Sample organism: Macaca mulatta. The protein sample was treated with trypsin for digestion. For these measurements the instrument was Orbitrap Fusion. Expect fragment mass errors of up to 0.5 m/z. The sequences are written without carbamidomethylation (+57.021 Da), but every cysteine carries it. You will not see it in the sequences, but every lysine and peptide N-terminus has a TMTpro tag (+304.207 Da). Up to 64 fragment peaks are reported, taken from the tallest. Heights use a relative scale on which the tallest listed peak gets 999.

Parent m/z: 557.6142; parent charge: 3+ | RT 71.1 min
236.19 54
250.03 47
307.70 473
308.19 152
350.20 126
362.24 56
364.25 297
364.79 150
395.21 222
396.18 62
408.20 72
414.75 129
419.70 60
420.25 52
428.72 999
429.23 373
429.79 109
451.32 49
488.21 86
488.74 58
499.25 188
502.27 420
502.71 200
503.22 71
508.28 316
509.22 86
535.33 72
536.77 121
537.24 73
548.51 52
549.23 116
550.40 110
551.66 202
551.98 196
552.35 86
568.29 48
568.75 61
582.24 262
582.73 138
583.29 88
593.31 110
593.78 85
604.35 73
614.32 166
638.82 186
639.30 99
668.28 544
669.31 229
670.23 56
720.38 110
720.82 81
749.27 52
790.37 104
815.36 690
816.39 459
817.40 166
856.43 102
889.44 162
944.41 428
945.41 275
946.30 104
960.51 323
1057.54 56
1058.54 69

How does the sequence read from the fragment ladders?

Precursor record: m/z 557.6142 | charge 3+ | neutral mass 1669.821 Da.

y-ion ladder, read starting at the C-terminus, from H2O plus a proton (19.018):
y? 395.21: +376.19 = an open gap
y? 508.28: +113.07 = L/I
y? 668.28: +160.00 = C(+57.02)
y? 815.36: +147.08 = F
y? 944.41: +129.05 = E
y? 1057.54: +113.13 = L/I
From the final y ion to the whole peptide (MH+): 613.29 = an open gap

b series (read from the N-terminus; start 1.007, a proton):
b1 362.24: +361.23 = G with the terminal +304.21
b2 499.25: +137.01 = H
b3 614.32: +115.07 = D
b5 856.43: +242.11 = possibly E + L/I, or N + Q

Together the steps give GHDLEFCL[376.19], with each open stretch written as its mass. Read L as L or I.

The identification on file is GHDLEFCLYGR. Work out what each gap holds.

YGR weighs 376.186, for the gap of 376.19.
Whole peptide: calculated 1669.821 Da, measured 1669.821.

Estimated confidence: 0.99
Identified fragments: b5^2 428.72, y6 815.36, y5 668.28, b3^2 307.70, y6 isotope 816.39, y7 944.41, b6^2 502.27, y4 508.28, b4^2 364.25, y7 isotope 945.41, b7^2 582.24, y5 isotope 669.31, y3 395.21, prec-H2O^3 551.66, b2 499.25, b8^2 638.82, b3 614.32, b9^2 720.38, b5 856.43, y4 isotope 509.22, y6^2 408.20, y3 isotope 396.18, b5-H2O^2 419.70, y8 1057.54, b1 362.24